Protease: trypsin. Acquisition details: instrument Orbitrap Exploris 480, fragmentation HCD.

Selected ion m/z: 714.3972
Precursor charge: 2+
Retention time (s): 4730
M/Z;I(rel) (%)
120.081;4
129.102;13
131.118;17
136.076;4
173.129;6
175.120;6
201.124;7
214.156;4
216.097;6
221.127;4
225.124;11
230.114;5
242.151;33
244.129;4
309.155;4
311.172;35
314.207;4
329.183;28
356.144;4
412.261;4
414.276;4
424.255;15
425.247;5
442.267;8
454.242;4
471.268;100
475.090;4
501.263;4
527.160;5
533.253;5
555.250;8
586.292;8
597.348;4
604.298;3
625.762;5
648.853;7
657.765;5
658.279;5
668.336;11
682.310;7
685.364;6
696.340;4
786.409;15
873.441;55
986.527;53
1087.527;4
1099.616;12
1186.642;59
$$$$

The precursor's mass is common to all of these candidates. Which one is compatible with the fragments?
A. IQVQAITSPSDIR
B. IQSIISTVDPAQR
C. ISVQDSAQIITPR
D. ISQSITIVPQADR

Which one? B, IQSIISTVDPAQR. Series b and y, matched ions: 3 for A, 12 for B, 2 for C and 6 for D.

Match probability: 99%
Peak annotations: internal-SI-CO = 173.129; y1 = 175.120; internal-SI = 201.124; a2 = 214.156; internal-QS = 216.097; b2-NH3 = 225.124; b2 = 242.151; b3-H2O = 311.172; internal-SII = 314.207; b3 = 329.183; b4-H2O = 424.255; b4-NH3 = 425.247; b4 = 442.267; y4-NH3 = 454.242; y4 = 471.268; y5 = 586.292; y12-H2O(2+) = 648.853; y6-NH3 = 668.336; y6 = 685.364; y7 = 786.409; y8 = 873.441; y9 = 986.527; y10 = 1099.616; y11 = 1186.642